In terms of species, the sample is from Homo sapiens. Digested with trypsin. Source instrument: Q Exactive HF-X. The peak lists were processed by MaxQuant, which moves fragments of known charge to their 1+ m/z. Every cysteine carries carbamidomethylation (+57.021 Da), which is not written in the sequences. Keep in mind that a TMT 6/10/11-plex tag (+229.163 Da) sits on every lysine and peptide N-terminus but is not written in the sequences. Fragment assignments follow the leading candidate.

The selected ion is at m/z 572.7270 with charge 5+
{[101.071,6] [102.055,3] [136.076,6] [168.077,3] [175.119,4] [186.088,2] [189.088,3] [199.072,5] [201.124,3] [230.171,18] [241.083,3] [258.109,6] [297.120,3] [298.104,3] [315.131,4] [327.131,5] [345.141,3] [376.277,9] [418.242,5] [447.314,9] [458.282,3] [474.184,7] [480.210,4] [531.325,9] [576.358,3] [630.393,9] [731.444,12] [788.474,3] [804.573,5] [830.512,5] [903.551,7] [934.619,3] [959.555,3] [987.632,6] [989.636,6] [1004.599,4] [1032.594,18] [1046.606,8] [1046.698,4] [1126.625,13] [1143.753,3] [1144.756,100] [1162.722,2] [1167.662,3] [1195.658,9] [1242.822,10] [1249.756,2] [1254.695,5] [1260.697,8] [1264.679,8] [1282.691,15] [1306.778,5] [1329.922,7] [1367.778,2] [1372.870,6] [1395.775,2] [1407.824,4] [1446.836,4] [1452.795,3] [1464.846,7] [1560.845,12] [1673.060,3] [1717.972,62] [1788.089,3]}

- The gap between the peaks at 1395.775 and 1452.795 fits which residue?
  The spacing of 57.020 matches glycine (G), whose residue mass is 57.021.

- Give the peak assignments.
  376.277 (y1 +K), 447.314 (y2 +A), 576.358 (y3 +E), 1162.722 (y6 +TKQ), 1249.756 (y7 +S), 1306.778 (y8 +G), 1407.824 (y9 +T), 1464.846 (y10 +G), 903.551 (b4), 1032.594 (b5 +E), 1195.658 (b6 +Y), 1282.691 (b7 +S), 1395.775 (b8 +I), 1452.795 (b9 +G), 1446.836 (y10-H2O), 1264.679 (b7-H2O), 1004.599 (a5), 1167.662 (a6), 1254.695 (a7), 1367.778 (a8), 101.071 (imm Q), 102.055 (imm E), 136.076 (imm Y), 230.171 (tag ion)

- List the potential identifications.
  MGQKEYSIGTGSTKQEAK 99%